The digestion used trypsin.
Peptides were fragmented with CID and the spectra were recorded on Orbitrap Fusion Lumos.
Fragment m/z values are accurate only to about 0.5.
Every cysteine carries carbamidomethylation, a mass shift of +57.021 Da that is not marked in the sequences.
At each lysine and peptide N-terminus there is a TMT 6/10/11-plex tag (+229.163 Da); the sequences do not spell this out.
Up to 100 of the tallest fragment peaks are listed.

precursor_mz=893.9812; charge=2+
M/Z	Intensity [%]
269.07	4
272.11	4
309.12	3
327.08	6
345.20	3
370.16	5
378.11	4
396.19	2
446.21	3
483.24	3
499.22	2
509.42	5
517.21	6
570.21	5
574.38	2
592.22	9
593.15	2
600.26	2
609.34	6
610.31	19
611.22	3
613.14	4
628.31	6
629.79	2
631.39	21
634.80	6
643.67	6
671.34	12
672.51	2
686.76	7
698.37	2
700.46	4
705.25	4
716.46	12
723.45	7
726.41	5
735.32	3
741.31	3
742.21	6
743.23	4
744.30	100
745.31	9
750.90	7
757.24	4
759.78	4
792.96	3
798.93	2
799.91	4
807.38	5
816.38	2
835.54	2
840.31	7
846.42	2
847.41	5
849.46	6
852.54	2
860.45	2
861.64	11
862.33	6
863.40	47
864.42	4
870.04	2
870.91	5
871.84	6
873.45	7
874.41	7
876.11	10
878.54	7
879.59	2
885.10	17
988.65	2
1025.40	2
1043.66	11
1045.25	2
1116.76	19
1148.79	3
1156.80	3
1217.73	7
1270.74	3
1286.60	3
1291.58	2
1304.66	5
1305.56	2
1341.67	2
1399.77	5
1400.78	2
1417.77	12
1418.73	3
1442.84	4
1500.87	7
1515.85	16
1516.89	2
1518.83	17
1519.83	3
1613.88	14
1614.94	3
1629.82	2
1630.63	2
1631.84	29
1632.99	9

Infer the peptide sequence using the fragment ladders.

Precursor at m/z 893.9812 and 2+, hence neutral mass 1785.948 Da.

Start at 19.018 (water plus a proton) and follow the y series from the C-terminus:
y2 269.07: +250.05 = maybe H + L/I, or S + Y; order not shown
y3 370.16: +101.09 = T
y4 483.24: +113.08 = L/I
y5 570.21: +86.97 = S
y6 671.34: +101.13 = T
y? 1043.66: +372.32 = a gap consistent with W + W
y? 1156.80: +113.14 = L/I
y? 1270.74: +113.94 = N
y? 1442.84: +172.10 = maybe A + T, or D + G; order not shown
The whole peptide (MH+) lies 344.12 above the last y ion, matching D with the terminal +229.16

The b series goes from the N-terminus, and its starting value is a proton (1.007):
b1 345.20: +344.19 = D with the terminal +229.16
b2 446.21: +101.01 = T
b3 517.21: +71.00 = A
b4 631.39: +114.18 = N
b5 744.30: +112.91 = L/I
b7 988.65: +244.35 = maybe D + E, or F + P, or L/I + M, or M(+15.99) + P; order not shown
b8 1116.76: +128.11 = Q
b9 1217.73: +100.97 = T
b10 1304.66: +86.93 = S
b11 1417.77: +113.11 = L/I
b12 1518.83: +101.06 = T
b13 1631.84: +113.01 = L/I
Delta mass, final b ion to full peptide (MH+ minus water): 137.10 = H

Reading, N- to C-terminus: DTANL{244.35}QTSLTLH (unresolved stretches are given as masses). Each L may be isoleucine.

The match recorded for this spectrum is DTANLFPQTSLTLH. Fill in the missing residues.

The gap of 244.35 is FP, calculated 244.121.
The whole peptide comes to 1785.946 Da, against 1785.948 measured.

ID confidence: 0.99
What each peak is:
mz,ion
269.07,y_2
345.20,b_1
370.16,y_3
446.21,b_2
483.24,y_4
499.22,b_3-H2O
517.21,b_3
570.21,y_5
631.39,b_4
671.34,y_6
672.51,y_6 isotope
716.46,a_5
726.41,b_5-H2O
744.30,b_5
745.31,b_5 isotope
863.40,a_6
873.45,b_6-H2O
874.41,b_6-NH3
878.54,y_8-H2O
885.10,precursor-H2O++
988.65,b_7
1043.66,y_9
1116.76,b_8
1156.80,y_10
1217.73,b_9
1270.74,y_11
1286.60,b_10-H2O
1304.66,b_10
1305.56,b_10 isotope
1399.77,b_11-H2O
1417.77,b_11
1418.73,b_11 isotope
1442.84,y_13
1500.87,b_12-H2O
1518.83,b_12
1519.83,b_12 isotope
1613.88,b_13-H2O
1631.84,b_13
1632.99,b_13 isotope